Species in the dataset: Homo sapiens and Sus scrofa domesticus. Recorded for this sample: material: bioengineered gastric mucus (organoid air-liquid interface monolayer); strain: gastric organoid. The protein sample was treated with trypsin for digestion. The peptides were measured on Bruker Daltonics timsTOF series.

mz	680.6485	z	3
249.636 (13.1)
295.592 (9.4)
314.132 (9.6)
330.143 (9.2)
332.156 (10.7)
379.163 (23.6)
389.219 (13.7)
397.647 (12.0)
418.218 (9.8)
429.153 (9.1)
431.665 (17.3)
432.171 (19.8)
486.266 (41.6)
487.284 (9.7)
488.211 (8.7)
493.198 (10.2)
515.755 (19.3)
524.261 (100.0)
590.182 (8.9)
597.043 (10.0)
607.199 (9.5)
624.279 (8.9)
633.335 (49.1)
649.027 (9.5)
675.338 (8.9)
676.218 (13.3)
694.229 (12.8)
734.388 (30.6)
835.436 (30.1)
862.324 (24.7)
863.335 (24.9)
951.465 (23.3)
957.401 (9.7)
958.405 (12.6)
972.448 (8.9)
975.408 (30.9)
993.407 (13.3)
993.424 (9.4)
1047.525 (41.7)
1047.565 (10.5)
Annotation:
389.219 y(3)
418.218 y(7)++
429.153 b(4)-H2O
486.266 y(4)
515.755 y(9)-NH3++
524.261 y(9)++
607.199 b(5)
633.335 y(5)
676.218 b(6)-H2O
694.229 b(6)
734.388 y(6)
835.436 y(7)
862.324 b(8)-H2O
863.335 b(8)-H2O 13C
975.408 b(9)-H2O
993.407 b(9)
1047.525 y(9)
Rank 1: GTC(cam)QC(cam)SVSLPDTTFPVDR [0.90]
Theoretical neutral mass: 2038.9088 Da | Precursor mass error: +7.3 ppm | Matched intensity: 63% | Backbone bonds with an ion: 8 of 17 | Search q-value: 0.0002 | Taxon: Homo sapiens | Observed mass: 2038.924 Da